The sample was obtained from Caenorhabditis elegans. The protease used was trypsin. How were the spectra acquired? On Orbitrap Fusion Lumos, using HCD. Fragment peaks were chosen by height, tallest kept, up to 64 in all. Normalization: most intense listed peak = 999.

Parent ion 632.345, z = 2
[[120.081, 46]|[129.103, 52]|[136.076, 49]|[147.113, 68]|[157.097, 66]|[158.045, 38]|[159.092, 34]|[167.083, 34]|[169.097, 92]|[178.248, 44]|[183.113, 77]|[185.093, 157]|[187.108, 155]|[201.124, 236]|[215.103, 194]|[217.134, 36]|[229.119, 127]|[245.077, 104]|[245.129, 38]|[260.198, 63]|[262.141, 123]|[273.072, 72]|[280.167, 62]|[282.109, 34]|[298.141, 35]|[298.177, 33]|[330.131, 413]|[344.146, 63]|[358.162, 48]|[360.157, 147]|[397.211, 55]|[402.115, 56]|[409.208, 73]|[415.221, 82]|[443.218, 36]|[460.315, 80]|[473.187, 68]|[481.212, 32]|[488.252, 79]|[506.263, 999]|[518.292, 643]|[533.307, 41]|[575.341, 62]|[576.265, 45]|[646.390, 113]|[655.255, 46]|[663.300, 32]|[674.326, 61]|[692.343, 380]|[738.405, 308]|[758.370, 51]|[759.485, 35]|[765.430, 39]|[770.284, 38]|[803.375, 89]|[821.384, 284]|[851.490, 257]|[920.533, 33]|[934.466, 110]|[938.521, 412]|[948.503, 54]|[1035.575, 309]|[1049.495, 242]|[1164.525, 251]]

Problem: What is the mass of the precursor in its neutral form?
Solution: The calculation (m/z − 1.00728) × 2 returns 1262.675 Da.

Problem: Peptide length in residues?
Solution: 11 residues in total.

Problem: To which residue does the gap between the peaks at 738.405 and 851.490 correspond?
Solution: Spacing 113.085 -> leucine or isoleucine (L/I), residue mass 113.084.

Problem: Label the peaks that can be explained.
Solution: y1 147.113; y2 260.198; y4 460.315; y5 575.341; y6 738.405; y7 851.490; y8 938.521; y9 1035.575; y9^2 518.292; b2 229.119; y1-H2O 129.103; a2 201.124; a3 298.177; int PSIYD 576.265; int PSIYDS 663.300; immonium Y 136.076

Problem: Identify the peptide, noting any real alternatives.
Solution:
* LDPSIYDSILK (prob. 99%)
Likely interfering peptide: VDDIEWPFDK/2 at m/z 632.30, with b2 215.103; y2 262.141; b3 330.131; y3 409.208; b4 443.218; y4 506.263; y5 692.343; y6 821.384; y7 934.466; y8 1049.495; y9 1164.525